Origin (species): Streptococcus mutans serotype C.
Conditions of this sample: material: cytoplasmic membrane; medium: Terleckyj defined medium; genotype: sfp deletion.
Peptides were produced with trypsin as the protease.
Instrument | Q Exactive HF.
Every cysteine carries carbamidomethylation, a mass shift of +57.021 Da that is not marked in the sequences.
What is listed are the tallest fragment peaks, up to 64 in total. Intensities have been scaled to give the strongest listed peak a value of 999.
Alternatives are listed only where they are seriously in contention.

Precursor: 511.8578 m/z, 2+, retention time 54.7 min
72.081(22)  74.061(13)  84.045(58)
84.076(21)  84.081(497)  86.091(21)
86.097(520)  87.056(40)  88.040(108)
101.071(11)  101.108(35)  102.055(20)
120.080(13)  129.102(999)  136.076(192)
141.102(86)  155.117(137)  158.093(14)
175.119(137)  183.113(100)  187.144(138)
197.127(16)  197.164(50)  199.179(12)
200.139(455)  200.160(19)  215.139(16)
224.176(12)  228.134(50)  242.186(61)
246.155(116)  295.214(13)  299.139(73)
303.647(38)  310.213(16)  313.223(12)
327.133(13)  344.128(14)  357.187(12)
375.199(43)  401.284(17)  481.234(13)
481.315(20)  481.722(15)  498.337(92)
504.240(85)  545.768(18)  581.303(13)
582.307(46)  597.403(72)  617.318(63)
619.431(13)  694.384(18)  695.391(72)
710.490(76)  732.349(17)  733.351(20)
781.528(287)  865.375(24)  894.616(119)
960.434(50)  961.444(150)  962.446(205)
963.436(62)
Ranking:
#1 KLAIVPILR (99%)
Modified residues: none
Monoisotopic mass: 1021.7012 Da
From protein: Uracil phosphoribosyltransferase (upp, Q8DST6)
Position in protein: 71-79
Fragment assignments: 72.081 -> imm V; 84.081 -> imm K-NH3; 86.097 -> imm L/I; 101.108 -> a1; 158.093 -> y1-NH3; 175.119 -> y1; 224.176 -> b2-H2O; 242.186 -> b2; 295.214 -> b3-H2O; 310.213 -> internal-IVP; 313.223 -> b3; 401.284 -> y3; 481.315 -> y4-NH3; 498.337 -> y4; 597.403 -> y5; 710.490 -> y6; 781.528 -> y7; 894.616 -> y8